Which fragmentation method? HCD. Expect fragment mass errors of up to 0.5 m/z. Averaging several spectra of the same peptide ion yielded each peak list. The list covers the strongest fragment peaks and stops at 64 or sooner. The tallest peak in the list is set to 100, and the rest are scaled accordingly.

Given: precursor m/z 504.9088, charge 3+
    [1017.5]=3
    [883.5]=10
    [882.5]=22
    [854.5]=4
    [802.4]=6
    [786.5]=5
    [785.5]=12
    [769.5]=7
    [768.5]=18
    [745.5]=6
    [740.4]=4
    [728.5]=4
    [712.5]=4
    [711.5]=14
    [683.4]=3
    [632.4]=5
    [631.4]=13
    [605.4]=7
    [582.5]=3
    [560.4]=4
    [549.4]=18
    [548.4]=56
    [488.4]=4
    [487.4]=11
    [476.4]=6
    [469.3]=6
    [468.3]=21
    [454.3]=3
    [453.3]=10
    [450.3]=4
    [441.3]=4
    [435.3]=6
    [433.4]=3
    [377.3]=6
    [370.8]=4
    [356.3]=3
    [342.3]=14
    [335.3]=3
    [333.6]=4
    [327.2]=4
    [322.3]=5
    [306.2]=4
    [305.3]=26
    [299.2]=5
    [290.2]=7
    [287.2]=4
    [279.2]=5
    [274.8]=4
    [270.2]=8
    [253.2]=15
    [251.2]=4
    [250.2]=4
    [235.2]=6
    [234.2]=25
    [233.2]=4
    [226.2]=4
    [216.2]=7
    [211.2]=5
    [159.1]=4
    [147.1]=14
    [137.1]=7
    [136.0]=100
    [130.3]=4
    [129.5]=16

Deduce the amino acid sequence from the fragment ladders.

The precursor at m/z 504.9088 with charge 3+ has a neutral mass of 1511.705 Da.

y ions, from the C-terminus, starting at water plus a proton (19.018):
y1 147.1: +128.1 = K/Q
y2 234.2: +87.1 = S
y3 305.3: +71.1 = A
y4 468.3: +163.0 = Y
y5 631.4: +163.1 = Y
y6 745.5: +114.1 = N
y7 802.4: +56.9 = G
How far from the last y ion to MH+? 710.3 = an unresolved gap

b series (read from the N-terminus; start 1.007, a proton):
b2 270.2: +269.2 = a gap that fits L/I + R (order open)
b3 433.4: +163.2 = Y
b4 548.4: +115.0 = D
b5 711.5: +163.1 = Y
b6 768.5: +57.0 = G
b7 882.5: +114.0 = N

Together the steps give (269.2 Da)YDYGNYYAS(K/Q), with each open stretch written as its mass.

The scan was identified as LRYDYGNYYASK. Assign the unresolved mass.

- LR: calculated 269.185, observed 269.2
The whole peptide comes to 1511.704 Da, against 1511.705 measured.

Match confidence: very high, 99%
Matched peaks: 136.0 (Imm-Y), 548.4 (b4), 305.3 (y3), 234.2 (y2), 882.5 (b7), 468.3 (y4), 549.4 (b4 isotope), 768.5 (b6), 253.2 (b2-NH3), 147.1 (y1), 711.5 (b5), 631.4 (y5), 785.5 (y7-NH3), 883.5 (b7 isotope), 270.2 (b2), 769.5 (b6 isotope), 216.2 (y2-H2O), 469.3 (y4 isotope), 745.5 (y6), 802.4 (y7), 786.5 (y7-NH3 isotope), 632.4 (y5 isotope), 712.5 (b5 isotope), 287.2 (y3-H2O), 450.3 (y4-H2O), 433.4 (b3), 356.3 (b5 2+)